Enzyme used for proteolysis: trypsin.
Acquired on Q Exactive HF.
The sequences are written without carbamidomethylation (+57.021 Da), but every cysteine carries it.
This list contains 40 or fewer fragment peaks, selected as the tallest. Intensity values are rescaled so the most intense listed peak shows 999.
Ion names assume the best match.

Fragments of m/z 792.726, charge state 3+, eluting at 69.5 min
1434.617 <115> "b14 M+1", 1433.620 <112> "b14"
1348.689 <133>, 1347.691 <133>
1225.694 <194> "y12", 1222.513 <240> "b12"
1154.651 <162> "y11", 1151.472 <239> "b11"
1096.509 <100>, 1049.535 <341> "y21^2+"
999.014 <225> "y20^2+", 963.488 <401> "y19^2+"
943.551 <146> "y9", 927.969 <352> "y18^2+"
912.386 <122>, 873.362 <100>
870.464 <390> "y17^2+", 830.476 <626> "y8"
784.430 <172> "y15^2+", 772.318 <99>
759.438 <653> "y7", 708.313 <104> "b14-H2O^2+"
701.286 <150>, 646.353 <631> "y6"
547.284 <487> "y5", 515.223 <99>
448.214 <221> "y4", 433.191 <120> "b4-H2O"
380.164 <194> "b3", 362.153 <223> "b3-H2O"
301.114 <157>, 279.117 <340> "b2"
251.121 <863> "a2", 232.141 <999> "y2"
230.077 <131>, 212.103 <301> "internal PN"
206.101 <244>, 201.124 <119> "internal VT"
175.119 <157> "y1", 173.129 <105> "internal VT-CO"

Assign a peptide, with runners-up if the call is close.
1. MFTAAN(deam)GDRADAPNIAIVVTDGR, 99%

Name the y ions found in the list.
y1, y2, y4, y5, y6, y7, y8, y9, y11, y12, y15, y17, y18, y19, y20 and y21.

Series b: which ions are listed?
b2, b3, b11, b12 and b14.